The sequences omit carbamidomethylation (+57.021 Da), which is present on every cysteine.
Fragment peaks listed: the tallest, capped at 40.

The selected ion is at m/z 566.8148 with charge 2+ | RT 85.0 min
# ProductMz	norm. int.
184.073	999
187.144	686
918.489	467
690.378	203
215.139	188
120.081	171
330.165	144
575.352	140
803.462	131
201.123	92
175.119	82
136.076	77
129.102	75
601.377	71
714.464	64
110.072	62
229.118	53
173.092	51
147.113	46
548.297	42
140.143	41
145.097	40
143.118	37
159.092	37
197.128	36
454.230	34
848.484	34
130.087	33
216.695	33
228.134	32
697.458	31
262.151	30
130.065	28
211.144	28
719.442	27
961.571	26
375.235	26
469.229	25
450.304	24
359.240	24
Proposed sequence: TLDIDSLISR
Probability: 99%
Modified residues: none
Chemical formula: C48H85N13O18
Calculated mass: 1131.6136 Da
Mass error: +1.3 ppm
Order taken from the database: T1-L2, S6-L7
Marked peaks: 175.119 y1; 187.144 a2; 197.128 b2-H2O; 201.123 int(SL); 215.139 b2; 229.118 int(LD); 262.151 y2; 330.165 b3; 375.235 y3; 575.352 y5; 690.378 y6; 803.462 y7; 918.489 y8

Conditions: The specimen is from Phaffia rhodozyma. Sample details: strain: CBS 6938; genotype: wild type; material: cells; time: 12 h culture; extract: K-ε-GG ubiquitin remnant peptide enrichment. The peptides result from digestion with trypsin. Recorded with HCD fragmentation (instrument: Q Exactive HF-X).